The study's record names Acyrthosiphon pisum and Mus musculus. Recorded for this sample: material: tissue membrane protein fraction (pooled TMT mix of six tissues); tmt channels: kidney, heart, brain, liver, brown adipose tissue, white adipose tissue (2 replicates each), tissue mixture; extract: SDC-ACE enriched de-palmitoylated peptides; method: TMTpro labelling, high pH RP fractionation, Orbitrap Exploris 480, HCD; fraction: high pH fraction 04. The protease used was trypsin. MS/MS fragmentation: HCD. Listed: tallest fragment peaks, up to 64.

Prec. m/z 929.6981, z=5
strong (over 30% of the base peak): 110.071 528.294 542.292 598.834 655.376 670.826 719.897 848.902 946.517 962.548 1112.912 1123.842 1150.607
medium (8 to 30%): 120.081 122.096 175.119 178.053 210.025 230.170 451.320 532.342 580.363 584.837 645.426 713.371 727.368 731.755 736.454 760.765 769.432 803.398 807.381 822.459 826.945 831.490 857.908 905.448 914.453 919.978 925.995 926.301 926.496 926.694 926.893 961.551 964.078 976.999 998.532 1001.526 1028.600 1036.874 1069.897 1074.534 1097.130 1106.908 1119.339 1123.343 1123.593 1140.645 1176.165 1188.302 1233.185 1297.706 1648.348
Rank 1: (+304.21)-AGVLADDHLIEVNGENVENASHEEVVEK(+304.21)VTK(+304.21)SGSR - confident, 99%
Modified residues: a TMTpro tag on the N-terminus, a TMTpro tag on K28 and a TMTpro tag on K31 | Chemical formula: C180[13C]21H330N50[15N]6O68 | Theoretical neutral mass: 4643.4613 Da | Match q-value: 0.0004 | Neutral mass: 4643.454 Da | Order not shown by the fragments: A1-V3, A5-D6, G14-V17, E24-S34
Fragment ions:
immonium H 110.071
y1+ 175.119
b3+ 532.342
b8++ 542.292
b9++ 598.834
b4+ 645.426
b10++ 655.376
b11++ 719.897
y14+++ 731.755
y15+++ 760.765
b12++ 769.432
y17+++ 822.459
b6+ 831.490
precursor-NH3^5 926.301
precursor-NH3^5 iso1 926.496
precursor-NH3^5 iso2 926.694
precursor-NH3^5 iso3 926.893
b7+ 946.517
y12++ 964.078
y22+++ 998.532
y13++ 1028.600
y14++ 1097.130
y15++ 1140.645
y16++ 1176.165
y17++ 1233.185
y18++ 1297.706